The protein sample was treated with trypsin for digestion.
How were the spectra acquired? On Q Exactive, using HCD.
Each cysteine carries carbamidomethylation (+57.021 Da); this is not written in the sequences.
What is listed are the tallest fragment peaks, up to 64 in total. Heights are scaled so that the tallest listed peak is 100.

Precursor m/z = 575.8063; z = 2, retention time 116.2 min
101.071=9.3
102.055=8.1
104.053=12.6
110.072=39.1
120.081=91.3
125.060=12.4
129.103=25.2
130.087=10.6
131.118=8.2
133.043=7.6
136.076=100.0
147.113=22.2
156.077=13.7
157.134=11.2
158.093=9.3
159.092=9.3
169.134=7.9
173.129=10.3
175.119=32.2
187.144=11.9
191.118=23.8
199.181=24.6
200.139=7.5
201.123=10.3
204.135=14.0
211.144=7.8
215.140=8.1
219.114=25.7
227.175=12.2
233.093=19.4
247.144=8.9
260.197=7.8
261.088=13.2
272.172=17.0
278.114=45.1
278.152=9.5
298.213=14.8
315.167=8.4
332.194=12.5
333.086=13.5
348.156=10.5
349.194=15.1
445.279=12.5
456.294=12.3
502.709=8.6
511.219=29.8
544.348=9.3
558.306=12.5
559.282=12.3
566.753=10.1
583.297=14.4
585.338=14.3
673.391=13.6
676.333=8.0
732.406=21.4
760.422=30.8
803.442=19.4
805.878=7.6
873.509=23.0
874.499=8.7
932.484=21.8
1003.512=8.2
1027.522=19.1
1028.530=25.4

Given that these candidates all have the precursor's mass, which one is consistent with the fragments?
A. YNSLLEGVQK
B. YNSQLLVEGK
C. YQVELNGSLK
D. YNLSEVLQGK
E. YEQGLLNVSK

Final answer: D, YNLSEVLQGK. The b and y ion matches total 4 for A, 4 for B, 3 for C, 9 for D and 1 for E.

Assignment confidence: high, 99%
Peak assignments: 136.076 -> Y immonium | 278.114 -> b2+ | 760.422 -> y7+ | 129.103 -> y1-H2O+ | 873.509 -> y8+ | 147.113 -> y1+ | 204.135 -> y2+ | 673.391 -> y6+ | 261.088 -> b2-NH3+ | 445.279 -> y4+ | 332.194 -> y3+ | 130.087 -> y1-NH3+ | 544.348 -> y5+ | 101.071 -> Q immonium | 315.167 -> y3-NH3+ | 102.055 -> E immonium